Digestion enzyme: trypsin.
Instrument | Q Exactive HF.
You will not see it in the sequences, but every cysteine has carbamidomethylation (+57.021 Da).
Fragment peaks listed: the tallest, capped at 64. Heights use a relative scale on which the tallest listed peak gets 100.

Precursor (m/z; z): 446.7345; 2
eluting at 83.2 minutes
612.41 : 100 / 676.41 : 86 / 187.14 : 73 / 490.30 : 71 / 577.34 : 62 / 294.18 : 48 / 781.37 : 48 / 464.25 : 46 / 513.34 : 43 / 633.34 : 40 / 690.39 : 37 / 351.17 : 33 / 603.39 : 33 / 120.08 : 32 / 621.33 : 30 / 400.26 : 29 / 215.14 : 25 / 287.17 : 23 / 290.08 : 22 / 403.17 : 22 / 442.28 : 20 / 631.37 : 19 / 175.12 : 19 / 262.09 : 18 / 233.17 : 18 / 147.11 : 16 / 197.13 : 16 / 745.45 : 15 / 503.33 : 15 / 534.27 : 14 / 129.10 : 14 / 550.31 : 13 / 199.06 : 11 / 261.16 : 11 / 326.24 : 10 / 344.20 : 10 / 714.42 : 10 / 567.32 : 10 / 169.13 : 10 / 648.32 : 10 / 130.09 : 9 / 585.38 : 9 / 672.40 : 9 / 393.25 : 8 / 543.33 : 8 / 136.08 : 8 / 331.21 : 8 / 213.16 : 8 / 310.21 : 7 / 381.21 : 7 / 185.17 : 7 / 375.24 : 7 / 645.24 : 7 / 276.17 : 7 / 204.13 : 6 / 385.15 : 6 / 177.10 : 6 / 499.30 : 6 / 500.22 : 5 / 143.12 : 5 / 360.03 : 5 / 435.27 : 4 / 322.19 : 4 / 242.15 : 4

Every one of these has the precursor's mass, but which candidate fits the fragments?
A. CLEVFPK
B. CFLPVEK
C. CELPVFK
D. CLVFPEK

CELPVFK, listed as C. b and y ions matched to peaks: 3 for A, 1 for B, 8 for C and 1 for D.

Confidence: confident
What each peak is: {"y1": 147.11, "y2": 294.18, "y3": 393.25, "y4": 490.30, "y5": 603.39, "b2": 290.08, "b3": 403.17, "b4": 500.22, "y1-H2O": 129.10, "y1-NH3": 130.09, "y2-H2O": 276.17, "y6-H2O": 714.42, "b3-H2O": 385.15, "a2": 262.09, "int LPV": 310.21, "int PVF": 344.20, "Imm-F": 120.08}
Further peaks fit a co-eluting peptide: TLVLLM[+15.9949]GK, charge 2, m/z 445.77; its peaks: y2 204.13, b2 215.14, y3 351.17, y4 464.25, y5 577.34, y6 676.41